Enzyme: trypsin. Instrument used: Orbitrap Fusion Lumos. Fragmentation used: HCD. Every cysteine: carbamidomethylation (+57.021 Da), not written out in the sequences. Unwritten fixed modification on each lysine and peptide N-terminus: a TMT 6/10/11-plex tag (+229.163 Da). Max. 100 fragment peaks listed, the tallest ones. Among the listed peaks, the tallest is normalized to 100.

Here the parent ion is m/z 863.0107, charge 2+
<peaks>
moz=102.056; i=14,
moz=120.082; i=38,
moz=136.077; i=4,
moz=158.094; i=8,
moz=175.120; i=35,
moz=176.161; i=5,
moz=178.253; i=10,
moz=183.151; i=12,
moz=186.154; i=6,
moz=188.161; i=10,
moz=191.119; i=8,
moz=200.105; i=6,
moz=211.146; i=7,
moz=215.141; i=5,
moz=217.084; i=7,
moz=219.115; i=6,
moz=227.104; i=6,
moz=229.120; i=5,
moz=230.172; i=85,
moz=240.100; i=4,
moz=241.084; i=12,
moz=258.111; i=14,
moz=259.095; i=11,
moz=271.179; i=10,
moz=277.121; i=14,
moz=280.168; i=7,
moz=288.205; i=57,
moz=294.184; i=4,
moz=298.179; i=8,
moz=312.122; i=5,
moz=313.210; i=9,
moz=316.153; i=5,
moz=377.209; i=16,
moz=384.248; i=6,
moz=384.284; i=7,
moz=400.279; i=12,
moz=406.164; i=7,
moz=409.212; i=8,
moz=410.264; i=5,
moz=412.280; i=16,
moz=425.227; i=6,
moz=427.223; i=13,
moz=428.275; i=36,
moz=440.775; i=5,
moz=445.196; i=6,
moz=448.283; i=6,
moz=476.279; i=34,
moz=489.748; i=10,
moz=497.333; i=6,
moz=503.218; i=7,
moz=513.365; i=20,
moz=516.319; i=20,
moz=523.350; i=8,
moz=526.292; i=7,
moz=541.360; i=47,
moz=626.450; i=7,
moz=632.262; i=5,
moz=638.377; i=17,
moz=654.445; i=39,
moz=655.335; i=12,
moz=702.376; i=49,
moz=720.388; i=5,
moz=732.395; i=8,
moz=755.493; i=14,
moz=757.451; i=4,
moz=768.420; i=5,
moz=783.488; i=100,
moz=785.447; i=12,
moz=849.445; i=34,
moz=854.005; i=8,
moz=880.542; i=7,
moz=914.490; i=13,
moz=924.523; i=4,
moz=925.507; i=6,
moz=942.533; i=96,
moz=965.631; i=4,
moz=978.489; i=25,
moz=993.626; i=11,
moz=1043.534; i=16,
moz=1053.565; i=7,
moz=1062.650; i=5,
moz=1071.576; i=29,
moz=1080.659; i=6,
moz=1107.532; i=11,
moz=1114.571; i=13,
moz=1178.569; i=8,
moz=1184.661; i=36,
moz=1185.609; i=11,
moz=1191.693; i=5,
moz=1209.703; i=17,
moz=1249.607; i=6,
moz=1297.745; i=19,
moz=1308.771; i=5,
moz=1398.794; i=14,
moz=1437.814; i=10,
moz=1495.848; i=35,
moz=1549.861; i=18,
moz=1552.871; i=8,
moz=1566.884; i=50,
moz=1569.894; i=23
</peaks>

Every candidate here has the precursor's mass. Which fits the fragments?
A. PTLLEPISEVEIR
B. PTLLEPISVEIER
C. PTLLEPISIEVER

Candidate A, PTLLEPISEVEIR. Count of matched b and y ions: 19 for A, 15 for B and 14 for C.

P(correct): 0.99
Annotation:
783.488: b5
942.533: y8
230.172: tag ion
288.205: y2
541.360: b3
654.445: b4
1184.661: y10
428.275: b2
175.120: y1
1071.576: y9
516.319: y4
513.365: a3
1297.745: y11
1209.703: b9
1398.794: y12
755.493: a5
102.056: Imm-E
427.223: internal EPIS
400.279: a2
655.335: internal PISEVE
183.151: internal PI-CO
993.626: b7
271.179: y2-NH3
1437.814: b11
158.094: y1-NH3
854.005: precursor-H2O^2
732.395: y6
523.350: b3-H2O
298.179: internal PIS
280.168: internal PIS-H2O
880.542: b6
217.084: internal SE
526.292: internal PISEV
626.450: a4
1053.565: y9-H2O
211.146: internal PI
445.196: internal SEVE
1080.659: b8
925.507: y8-NH3
227.104: internal EP
1062.650: b8-H2O
1308.771: b10
229.120: internal EV
215.141: internal TL
316.153: internal SEV
1191.693: b9-H2O
410.264: b2-H2O
924.523: y8-H2O
965.631: a7